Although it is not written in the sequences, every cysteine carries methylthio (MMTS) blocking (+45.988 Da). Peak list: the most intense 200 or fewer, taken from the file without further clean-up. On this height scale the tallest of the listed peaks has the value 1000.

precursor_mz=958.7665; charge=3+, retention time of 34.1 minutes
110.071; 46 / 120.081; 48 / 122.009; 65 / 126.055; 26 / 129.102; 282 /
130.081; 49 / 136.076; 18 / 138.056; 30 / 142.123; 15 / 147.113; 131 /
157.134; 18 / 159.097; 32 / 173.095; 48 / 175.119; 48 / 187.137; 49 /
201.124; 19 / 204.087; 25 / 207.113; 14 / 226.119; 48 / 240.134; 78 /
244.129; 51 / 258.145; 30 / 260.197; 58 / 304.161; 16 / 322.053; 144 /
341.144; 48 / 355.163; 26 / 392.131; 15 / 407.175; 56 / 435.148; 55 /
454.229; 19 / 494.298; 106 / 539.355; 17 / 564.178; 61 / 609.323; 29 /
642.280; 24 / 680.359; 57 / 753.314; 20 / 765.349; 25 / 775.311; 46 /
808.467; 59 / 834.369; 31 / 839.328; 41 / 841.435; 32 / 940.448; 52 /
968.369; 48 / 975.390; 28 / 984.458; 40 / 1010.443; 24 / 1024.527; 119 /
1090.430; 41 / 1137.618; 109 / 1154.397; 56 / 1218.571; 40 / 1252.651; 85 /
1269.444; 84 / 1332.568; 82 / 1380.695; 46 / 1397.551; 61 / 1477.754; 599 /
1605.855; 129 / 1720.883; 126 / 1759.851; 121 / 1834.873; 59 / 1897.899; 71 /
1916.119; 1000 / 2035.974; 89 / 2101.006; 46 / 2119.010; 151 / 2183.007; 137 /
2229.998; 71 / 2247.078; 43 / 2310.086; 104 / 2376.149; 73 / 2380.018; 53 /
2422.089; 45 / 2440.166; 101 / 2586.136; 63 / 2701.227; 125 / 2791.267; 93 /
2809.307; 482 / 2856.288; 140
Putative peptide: GDCIEKM[Oxidation]EADDKPQDLSEKADSFIK
How sure: near certain
Other contenders: n/a
Modified residues: oxidation on M7
Formula: C119H192N30O46S3
Monoisotopic mass: 2873.2769 Da
Explained intensity: 45%
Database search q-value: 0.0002
Residues whose order the peaks leave open: G1-C3, A9-D10, S17-E18, S22-F23
Labelled peaks:
147.113 y(1)
260.197 y(2)
494.298 y(4)
609.323 y(5)
680.359 y(6)
808.467 y(7)
1024.527 y(9)
1137.618 y(10)
1252.651 y(11)
1380.695 y(12)
1477.754 y(13)
1605.855 y(14)
1720.883 y(15)
2035.974 y(18)
2183.007 y(19)
2440.166 y(21)
322.053 b(3)
564.178 b(5)
968.369 b(8)
1154.397 b(10)
1269.444 b(11)
1397.551 b(12)
129.102 y(1)-H2O
2119.010 y(19)-CH4SO
2376.149 y(21)-CH4SO
775.311 b(7)-CH4SO
975.390 b(9)-CH4SO
341.144 PQD internal
392.131 CIE internal
454.229 PQDL internal
120.081 F immonium

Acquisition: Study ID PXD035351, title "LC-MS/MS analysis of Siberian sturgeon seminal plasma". Organism of origin: Acipenser baerii. Proteomic characterisation of seminal plasma from mature male Siberian sturgeon after hormone-induced spermiation, combining gel-free LC-MS/MS with 2DE and blue native/SDS-PAGE. There are no experimental groups; six males were sampled and each sample was acquired over several MS1 scan ranges. Experimental condition: material: seminal plasma; treatment: LH-RH injection. For digestion, trypsin was used. MS instrument: Orbitrap Exploris 480.